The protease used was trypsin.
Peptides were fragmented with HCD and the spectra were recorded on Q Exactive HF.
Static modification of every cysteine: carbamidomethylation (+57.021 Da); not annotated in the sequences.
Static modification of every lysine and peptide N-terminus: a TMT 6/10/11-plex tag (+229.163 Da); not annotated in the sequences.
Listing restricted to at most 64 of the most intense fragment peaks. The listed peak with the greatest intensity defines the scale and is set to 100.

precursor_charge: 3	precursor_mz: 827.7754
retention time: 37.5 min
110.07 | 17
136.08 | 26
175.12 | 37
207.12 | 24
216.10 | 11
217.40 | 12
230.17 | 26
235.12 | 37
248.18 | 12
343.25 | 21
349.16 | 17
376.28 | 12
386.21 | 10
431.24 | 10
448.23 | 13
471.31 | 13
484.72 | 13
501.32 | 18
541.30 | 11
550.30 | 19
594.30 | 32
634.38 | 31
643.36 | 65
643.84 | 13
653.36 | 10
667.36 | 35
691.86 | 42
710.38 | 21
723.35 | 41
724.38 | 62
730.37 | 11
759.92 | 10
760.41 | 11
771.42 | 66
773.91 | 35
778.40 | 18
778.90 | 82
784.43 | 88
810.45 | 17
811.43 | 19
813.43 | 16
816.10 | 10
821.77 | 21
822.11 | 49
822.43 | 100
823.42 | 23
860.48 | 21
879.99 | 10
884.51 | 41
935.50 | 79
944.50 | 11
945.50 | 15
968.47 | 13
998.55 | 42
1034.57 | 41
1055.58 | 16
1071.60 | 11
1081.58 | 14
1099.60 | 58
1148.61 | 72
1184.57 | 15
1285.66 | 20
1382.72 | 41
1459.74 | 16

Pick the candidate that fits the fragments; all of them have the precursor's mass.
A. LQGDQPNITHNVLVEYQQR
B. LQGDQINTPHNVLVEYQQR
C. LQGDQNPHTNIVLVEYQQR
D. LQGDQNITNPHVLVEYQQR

Candidate B.

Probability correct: 99%
Fragment assignments:
ion	m/z
y1	175.12
y3	431.24
y4	594.30
y5	723.35
y7	935.50
y8	1034.57
y9	1148.61
y10	1285.66
y11	1382.72
y11^2	691.86
b1	343.25
b2	471.31
b4	643.36
b5	771.42
b6	884.51
b7	998.55
b8	1099.60
b10^2	667.36
b11^2	724.38
b12^2	773.91
b14^2	879.99
b15^2	944.50
b8-18	1081.58
a8	1071.60
parent-18^3	821.77
parent-17^3	822.11
int PH-28	207.12
int NT	216.10
int PH	235.12
int PHN	349.16
int PHNV	448.23
imm(H)	110.07
imm(Y)	136.08
whole tag	230.17